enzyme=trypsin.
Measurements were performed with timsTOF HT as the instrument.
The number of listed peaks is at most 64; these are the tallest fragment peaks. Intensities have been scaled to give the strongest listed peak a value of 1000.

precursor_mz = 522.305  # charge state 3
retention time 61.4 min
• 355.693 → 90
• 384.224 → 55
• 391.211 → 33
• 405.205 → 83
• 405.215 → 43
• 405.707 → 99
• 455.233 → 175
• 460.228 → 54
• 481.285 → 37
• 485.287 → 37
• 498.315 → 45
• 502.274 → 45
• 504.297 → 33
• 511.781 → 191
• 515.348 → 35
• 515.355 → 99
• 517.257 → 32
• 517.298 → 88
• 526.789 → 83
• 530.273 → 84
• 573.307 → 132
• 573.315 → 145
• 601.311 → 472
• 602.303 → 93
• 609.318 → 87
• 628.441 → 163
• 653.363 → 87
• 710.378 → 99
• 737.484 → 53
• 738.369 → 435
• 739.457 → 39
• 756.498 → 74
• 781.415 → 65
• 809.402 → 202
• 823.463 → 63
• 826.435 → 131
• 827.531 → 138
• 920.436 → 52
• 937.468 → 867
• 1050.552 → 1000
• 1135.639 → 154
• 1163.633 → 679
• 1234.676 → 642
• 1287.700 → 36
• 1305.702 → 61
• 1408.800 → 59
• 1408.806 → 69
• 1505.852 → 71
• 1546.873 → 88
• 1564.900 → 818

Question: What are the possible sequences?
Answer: RPEFAHAQLLAALK (confidence 0.99)

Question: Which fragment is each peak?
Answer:
405.205	b7++
460.228	b8-H2O++
515.355	y5
530.273	b4
573.315	b10-H2O++
601.311	b5
609.318	b11-NH3++
628.441	y6
653.363	b12++
710.378	a6
738.369	b6
756.498	y7
781.415	a7
809.402	b7
827.531	y8
920.436	b8-NH3
937.468	b8
1050.552	b9
1135.639	a10
1163.633	b10
1234.676	b11
1287.700	b12-H2O
1305.702	b12
1408.800	y13
1564.900	precursor

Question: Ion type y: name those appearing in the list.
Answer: y5, y6, y7, y8 and y13.

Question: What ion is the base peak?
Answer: mz=1050.552; ion=b9; description=the first 9 residues (RPEFAHAQL), charge 1+